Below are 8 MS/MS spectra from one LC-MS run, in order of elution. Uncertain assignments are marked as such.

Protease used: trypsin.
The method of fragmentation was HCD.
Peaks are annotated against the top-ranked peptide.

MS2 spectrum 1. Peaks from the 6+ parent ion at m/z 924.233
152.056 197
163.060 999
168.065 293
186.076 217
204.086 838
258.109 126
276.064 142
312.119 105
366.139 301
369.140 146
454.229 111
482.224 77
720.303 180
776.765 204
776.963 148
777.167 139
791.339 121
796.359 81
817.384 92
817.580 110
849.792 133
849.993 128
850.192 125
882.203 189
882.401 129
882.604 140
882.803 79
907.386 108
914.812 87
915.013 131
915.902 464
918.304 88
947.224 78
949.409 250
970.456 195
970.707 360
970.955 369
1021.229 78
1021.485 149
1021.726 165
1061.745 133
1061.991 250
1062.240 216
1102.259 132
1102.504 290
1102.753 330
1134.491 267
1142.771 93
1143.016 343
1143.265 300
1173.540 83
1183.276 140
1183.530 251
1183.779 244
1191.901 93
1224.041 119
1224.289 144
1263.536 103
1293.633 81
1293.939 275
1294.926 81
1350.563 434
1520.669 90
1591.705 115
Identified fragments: no assignments
Candidate peptides: unidentified
Observed mass: 5539.354 Da

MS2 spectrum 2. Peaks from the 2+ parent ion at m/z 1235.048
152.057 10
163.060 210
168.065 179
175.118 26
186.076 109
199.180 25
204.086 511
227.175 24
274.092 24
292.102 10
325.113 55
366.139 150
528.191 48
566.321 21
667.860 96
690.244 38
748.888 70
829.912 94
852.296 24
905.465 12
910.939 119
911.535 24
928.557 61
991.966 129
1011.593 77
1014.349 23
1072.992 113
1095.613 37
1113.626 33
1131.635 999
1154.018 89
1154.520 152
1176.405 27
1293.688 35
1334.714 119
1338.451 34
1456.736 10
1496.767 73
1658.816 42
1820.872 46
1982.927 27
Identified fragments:
| m/z | ion |
|---|---|
| 175.12 | y1 +R |
| 227.18 | b2 +II |
| 199.18 | a2 |
| 168.07 | HexNAc-2H2O |
| 186.08 | HexNAc-H2O |
| 204.09 | HexNAc |
| 366.14 | HexHexNAc |
| 528.19 | Hex2HexNAc |
| 566.32 | Y1(2+) |
| 667.86 | Y2(2+) |
| 748.89 | Y3(2+) |
| 829.91 | Y4(2+) |
| 910.94 | Y5(2+) |
| 928.56 | Y0 |
| 1131.64 | Y1 |
| 1334.71 | Y2 |
| 1496.77 | Y3 |
| 1658.82 | Y4 |
| 1820.87 | Y5 |
Candidate peptides:
1. IILNQTAR, glycosylated (about 1541 Da of glycan, composition uncertain) [high, 90%]
Observed mass: 2468.081 Da

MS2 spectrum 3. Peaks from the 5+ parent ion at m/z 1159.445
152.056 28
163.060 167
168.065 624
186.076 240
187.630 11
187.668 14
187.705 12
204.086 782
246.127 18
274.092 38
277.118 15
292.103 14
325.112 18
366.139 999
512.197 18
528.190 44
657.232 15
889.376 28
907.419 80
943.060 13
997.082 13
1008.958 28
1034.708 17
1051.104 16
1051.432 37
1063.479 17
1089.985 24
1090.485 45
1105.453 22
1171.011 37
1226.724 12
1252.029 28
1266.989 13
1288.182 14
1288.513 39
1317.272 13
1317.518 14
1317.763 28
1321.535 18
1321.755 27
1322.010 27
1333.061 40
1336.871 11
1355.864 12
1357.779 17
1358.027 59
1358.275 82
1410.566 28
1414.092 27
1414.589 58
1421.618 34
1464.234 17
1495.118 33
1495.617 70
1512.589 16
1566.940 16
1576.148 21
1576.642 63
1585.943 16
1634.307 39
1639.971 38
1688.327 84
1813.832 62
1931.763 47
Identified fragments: no assignments
Candidate peptides: unidentified
Observed mass: 5792.189 Da

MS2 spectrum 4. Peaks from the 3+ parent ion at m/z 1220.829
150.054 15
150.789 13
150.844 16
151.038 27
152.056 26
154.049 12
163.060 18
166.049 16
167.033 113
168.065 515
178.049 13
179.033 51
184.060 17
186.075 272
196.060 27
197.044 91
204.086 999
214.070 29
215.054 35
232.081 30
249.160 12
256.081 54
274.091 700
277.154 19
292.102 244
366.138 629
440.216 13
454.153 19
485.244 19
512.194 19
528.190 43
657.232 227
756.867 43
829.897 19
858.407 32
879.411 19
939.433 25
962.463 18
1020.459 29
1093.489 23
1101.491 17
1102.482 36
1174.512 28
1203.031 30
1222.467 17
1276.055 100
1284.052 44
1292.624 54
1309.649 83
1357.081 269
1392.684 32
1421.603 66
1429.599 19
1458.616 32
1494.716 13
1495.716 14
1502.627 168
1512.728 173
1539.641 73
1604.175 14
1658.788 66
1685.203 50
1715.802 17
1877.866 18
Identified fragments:
| m/z | ion |
|---|---|
| 485.24 | y4 |
| 277.15 | b2 +YL |
| 440.22 | b3 +Y |
| 962.46 | b8 |
| 249.16 | a2 |
| 168.07 | HexNAc-2H2O |
| 186.08 | HexNAc-H2O |
| 204.09 | HexNAc |
| 274.09 | NeuAc-H2O |
| 292.10 | NeuAc |
| 366.14 | HexHexNAc |
| 512.19 | HexHexNAcFuc |
| 528.19 | Hex2HexNAc |
| 657.23 | HexHexNAcNeuAc |
| 756.87 | Y1(2+) |
| 829.90 | Y1+Fuc(2+) |
| 858.41 | Y2(2+) |
| 939.43 | Y3(2+) |
| 1020.46 | Y4(2+) |
| 1101.49 | Y5(2+) |
| 1309.65 | Y0 |
| 1512.73 | Y1 |
| 1658.79 | Y1+Fuc |
| 1715.80 | Y2 |
| 1877.87 | Y3 |
Candidate peptides:
1. YLYLASN(HexNAc4Hex5Fuc1NeuAc2)HSNK [high, 90%]
Monoisotopic mass: 3659.4766 Da; Observed mass: 3659.465 Da

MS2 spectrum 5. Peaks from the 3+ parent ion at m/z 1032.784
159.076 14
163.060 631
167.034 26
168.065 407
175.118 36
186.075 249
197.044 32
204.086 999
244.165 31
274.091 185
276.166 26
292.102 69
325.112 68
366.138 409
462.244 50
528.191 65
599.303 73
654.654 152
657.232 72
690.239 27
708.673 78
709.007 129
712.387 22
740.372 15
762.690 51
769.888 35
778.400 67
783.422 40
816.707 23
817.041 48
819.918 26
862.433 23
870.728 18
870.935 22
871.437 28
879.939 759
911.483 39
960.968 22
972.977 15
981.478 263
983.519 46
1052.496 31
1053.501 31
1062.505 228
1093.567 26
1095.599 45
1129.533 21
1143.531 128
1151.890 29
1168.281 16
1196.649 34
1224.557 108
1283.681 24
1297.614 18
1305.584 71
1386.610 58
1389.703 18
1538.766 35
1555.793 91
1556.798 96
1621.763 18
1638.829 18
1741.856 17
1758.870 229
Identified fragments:
| m/z | ion |
|---|---|
| 175.12 | y1 +R |
| 276.17 | y2 +T |
| 462.24 | y3 +W |
| 599.30 | y4 +H |
| 712.39 | y5 +L |
| 783.42 | y6 +A |
| 911.48 | y7 +Q |
| 1095.60 | y9 +LA |
| 1196.65 | y10 +T |
| 1283.68 | y11 +S |
| 159.08 | b2 +SA |
| 168.07 | HexNAc-2H2O |
| 186.08 | HexNAc-H2O |
| 204.09 | HexNAc |
| 366.14 | HexHexNAc |
| 528.19 | Hex2HexNAc |
| 654.65 | Y2(3+) |
| 708.67 | Y3(3+) |
| 762.69 | Y4(3+) |
| 778.40 | Y0(2+) |
| 816.71 | Y5(3+) |
| 879.94 | Y1(2+) |
| 981.48 | Y2(2+) |
| 1062.51 | Y3(2+) |
| 1143.53 | Y4(2+) |
| 1224.56 | Y5(2+) |
| 1555.79 | Y0 |
| 1758.87 | Y1 |
| 709.01 | Y3(3+) iso1 |
| 817.04 | Y5(3+) iso1 |
| 1556.80 | Y0 iso1 |
Candidate peptides:
1. SANSTLAQALHWTR plus an N-glycan near 1541 Da; its composition is open [high, 90%]
Observed mass: 3095.330 Da

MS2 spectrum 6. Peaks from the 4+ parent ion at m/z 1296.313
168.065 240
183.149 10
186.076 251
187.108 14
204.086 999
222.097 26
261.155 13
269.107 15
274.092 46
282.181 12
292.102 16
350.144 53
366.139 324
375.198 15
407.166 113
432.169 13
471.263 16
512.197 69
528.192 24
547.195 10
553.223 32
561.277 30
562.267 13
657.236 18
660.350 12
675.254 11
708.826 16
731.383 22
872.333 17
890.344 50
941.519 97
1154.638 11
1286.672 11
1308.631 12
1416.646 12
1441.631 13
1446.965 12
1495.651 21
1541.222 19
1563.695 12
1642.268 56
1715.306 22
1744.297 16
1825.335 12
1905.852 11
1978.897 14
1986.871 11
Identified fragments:
| m/z | ion |
|---|---|
| 261.16 | y3 +GGK |
| 375.20 | y4 +N |
| 561.28 | y5 +W |
| 660.35 | y6 +V |
| 731.38 | y7 +A |
| 941.52 | y9 +PI |
| 471.26 | y9(2+) |
| 1154.64 | y11 +NV |
| 269.11 | b2 +MH |
| 432.17 | b3 +Y |
| 547.20 | b4 +D |
| 675.25 | b5 +Q |
| 890.34 | b7 +SQ |
| 187.11 | y2-NH3 |
| 872.33 | b7-H2O |
| 168.07 | HexNAc-2H2O |
| 186.08 | HexNAc-H2O |
| 204.09 | HexNAc |
| 274.09 | NeuAc-H2O |
| 292.10 | NeuAc |
| 366.14 | HexHexNAc |
| 512.20 | HexHexNAcFuc |
| 528.19 | Hex2HexNAc |
| 657.24 | HexHexNAcNeuAc |
| 1642.27 | Y1(2+) |
| 1905.85 | Y4(2+) |
| 1986.87 | Y5(2+) |
| 282.18 | internal PIA |
Candidate peptides:
1. MHYDQSQPPYYN(HexNAc5Hex4Fuc1NeuAc1)VTAMNVPIAVWNGGK picked at isotope +1 [high, 90%]
Monoisotopic mass: 5180.1935 Da; Observed mass: 5181.223 Da (M+1 peak)

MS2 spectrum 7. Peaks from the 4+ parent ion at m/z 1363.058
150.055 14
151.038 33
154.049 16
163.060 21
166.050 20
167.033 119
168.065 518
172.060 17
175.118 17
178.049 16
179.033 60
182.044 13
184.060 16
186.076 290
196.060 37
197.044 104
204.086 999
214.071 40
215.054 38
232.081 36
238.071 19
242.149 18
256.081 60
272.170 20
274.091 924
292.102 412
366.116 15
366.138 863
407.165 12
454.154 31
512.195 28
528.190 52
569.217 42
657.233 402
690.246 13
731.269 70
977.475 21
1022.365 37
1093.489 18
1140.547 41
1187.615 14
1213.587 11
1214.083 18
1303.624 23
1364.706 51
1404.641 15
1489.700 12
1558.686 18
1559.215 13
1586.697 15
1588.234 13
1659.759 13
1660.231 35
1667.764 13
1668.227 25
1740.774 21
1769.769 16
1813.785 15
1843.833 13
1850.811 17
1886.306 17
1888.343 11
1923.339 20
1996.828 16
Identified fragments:
| m/z | ion |
|---|---|
| 175.12 | y1 +R |
| 242.15 | b2 +IQ |
| 977.48 | b9 |
| 1187.62 | b11 +PL |
| 168.07 | HexNAc-2H2O |
| 186.08 | HexNAc-H2O |
| 204.09 | HexNAc |
| 274.09 | NeuAc-H2O |
| 292.10 | NeuAc |
| 366.14 | HexHexNAc |
| 512.20 | HexHexNAcFuc |
| 528.19 | Hex2HexNAc |
| 657.23 | HexHexNAcNeuAc |
| 1140.55 | Y1(2+) |
| 1213.59 | Y1+Fuc(2+) |
| 1214.08 | Y1+Fuc(2+) iso1 |
Candidate peptides:
1. IQMLSFAGEPLPQN(HexNAc6Hex7Fuc1NeuAc3)SSMAR [high, 90%]
Monoisotopic mass: 5448.2034 Da; Observed mass: 5448.203 Da

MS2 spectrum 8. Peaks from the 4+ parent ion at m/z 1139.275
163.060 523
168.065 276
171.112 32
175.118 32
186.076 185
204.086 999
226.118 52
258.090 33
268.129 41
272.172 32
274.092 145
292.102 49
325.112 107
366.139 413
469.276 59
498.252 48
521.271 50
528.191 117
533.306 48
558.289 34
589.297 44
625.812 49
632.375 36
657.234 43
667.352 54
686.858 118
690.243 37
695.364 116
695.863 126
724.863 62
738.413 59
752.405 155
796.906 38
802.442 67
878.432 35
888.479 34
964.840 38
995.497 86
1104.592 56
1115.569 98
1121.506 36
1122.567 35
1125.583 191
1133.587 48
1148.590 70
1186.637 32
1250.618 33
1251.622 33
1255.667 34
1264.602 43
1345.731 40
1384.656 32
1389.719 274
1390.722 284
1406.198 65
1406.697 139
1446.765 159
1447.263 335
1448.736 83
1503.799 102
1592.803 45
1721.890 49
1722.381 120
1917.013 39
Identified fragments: no assignments
Candidate peptides: unidentified
Observed mass: 4553.071 Da